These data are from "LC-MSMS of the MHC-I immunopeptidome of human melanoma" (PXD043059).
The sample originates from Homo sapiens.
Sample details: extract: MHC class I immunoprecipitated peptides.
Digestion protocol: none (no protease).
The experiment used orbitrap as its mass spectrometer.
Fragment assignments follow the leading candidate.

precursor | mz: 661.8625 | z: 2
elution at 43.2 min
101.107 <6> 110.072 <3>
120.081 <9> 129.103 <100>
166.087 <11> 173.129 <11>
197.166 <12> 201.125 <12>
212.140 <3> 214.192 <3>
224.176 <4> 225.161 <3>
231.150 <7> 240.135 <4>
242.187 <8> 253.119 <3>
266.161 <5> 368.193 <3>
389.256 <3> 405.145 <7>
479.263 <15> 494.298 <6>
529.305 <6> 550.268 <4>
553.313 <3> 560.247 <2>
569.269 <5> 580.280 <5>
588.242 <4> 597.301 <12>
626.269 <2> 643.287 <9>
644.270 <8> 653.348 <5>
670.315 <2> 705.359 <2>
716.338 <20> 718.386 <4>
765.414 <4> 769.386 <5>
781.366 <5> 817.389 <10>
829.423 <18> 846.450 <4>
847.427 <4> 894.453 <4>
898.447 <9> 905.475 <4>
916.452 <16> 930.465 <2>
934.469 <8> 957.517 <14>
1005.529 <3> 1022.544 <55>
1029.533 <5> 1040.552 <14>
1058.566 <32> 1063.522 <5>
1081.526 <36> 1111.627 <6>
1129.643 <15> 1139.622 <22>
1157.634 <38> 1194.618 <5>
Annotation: 166.087 y_1 +F; 494.298 y_4 +KTV; 718.386 y_6 +SH; 847.427 y_7 +E; 934.469 y_8 +S; 1081.526 y_9 +F; 1194.618 y_10 +I; 242.187 b_2 +KI; 389.256 b_3 +F; 829.423 b_7; 957.517 b_8 +K; 479.263 b_8 2+; 1058.566 b_9 +T; 1157.634 b_10 +V; 916.452 y_8-H2O; 1063.522 y_9-H2O; 224.176 b_2-H2O; 225.161 b_2-NH3; 1040.552 b_9-H2O; 1139.622 b_10-H2O; 101.107 a_1; 214.192 a_2; 1129.643 a_10; 653.348 precursor-NH3 2+; 173.129 int TV-CO; 201.125 int TV; 266.161 int HK; 110.072 Imm-H; 120.081 Imm-F
Peptide matches:
#1 KIFSESHKTVF [high, 99%]
Error: +5.6 ppm; Bond coverage: 9 of 10; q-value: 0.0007; Protein match: Integrator complex subunit 13 (INTS13, Q9NVM9); Residues: 2-12; Species: Homo sapiens; Measured neutral mass: 1321.710 Da; Stretches of unproven order: S6-H7